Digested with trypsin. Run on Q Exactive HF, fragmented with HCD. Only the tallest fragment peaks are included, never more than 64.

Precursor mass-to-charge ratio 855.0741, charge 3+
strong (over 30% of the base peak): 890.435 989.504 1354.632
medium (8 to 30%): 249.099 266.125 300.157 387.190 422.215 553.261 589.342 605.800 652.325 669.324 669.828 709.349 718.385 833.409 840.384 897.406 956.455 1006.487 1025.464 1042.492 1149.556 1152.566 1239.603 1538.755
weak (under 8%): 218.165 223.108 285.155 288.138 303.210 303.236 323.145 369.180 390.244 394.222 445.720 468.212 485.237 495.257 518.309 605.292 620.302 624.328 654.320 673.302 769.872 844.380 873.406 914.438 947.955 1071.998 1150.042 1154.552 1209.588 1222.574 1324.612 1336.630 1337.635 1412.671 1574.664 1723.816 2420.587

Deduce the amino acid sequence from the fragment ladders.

Taking the precursor at m/z 855.0741 with its charge of 3+, we get a neutral mass of 2562.200 Da.

y-ion ladder, read starting at the C-terminus, from H2O plus a proton (19.018):
y2 303.210: +284.192 = a gap that could be K + R
y3 390.244: +87.034 = S
y4 518.309: +128.065 = Q
y5 589.342: +71.033 = A
y6 718.385: +129.043 = E
y7 833.409: +115.024 = D
y8 890.435: +57.026 = G
y9 989.504: +99.069 = V
y10 1152.566: +163.062 = Y
y11 1239.603: +87.037 = S
y12 1354.632: +115.029 = D
y? 1538.755: +184.123 = a gap that could be A + L/I
y? 1723.816: +185.061 = a gap that could be A + N, or G + Q
Remaining mass between the last y ion and MH+: 839.39 = a gap, left open

b series, read from the N-terminus, starting from a proton (1.007):
b2 266.125: +265.118 = a gap that could be H + Q
b3 323.145: +57.020 = G
b4 422.215: +99.070 = V
b5 553.261: +131.046 = M
b6 652.325: +99.064 = V
b7 709.349: +57.024 = G
b8 840.384: +131.035 = M
b9 897.406: +57.022 = G
b10 1025.464: +128.058 = Q
b? 1209.588: +184.124 = a gap that could be A + L/I
b? 1324.612: +115.024 = D

Sequence with mass gaps: [265.118]GVMVGMGQ[184.124]DSYVGDEAQS[284.192].

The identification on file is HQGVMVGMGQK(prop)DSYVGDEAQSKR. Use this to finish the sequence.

The gap of 265.118 is HQ, calculated 265.117.
The gap of 184.124 is K(prop), calculated 184.121.
The gap of 284.192 is KR, calculated 284.196.
Calculated mass 2562.196 Da; observed 2562.200 Da.

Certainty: very likely
Assigned peaks: y8 890.435 | y9 989.504 | y12 1354.632 | y11 1239.603 | b6 652.325 | b2 266.125 | y6 718.385 | b10 1025.464 | y10 1152.566 | b8 840.384 | b7 709.349 | b4 422.215 | b2-NH3 249.099 | b5 553.261 | y13 1538.755 | y7 833.409 | internal K(prop)D 300.157 | y17^2 956.455 | y5 589.342 | b9 897.406 | y21^2 1149.556 | b11^2 13C 605.800 | internal K(prop)DS 387.190 | y4 518.309 | y9^2 495.257 | y8^2 445.720 | b11 1209.588 | a4 394.222 | y3 390.244 | y8-NH3 873.406 | b11^2 605.292 | y13^2 769.872 | y11^2 620.302 | a6 624.328 | internal GVM 288.138 | b12 1324.612 | internal GQK(prop)D 485.237 | b3 323.145 | y15 1723.816 | internal QGV 285.155 | y12-H2O 1336.630 | internal K(prop)DS-H2O 369.180 | y11-NH3 1222.574 | y2 303.210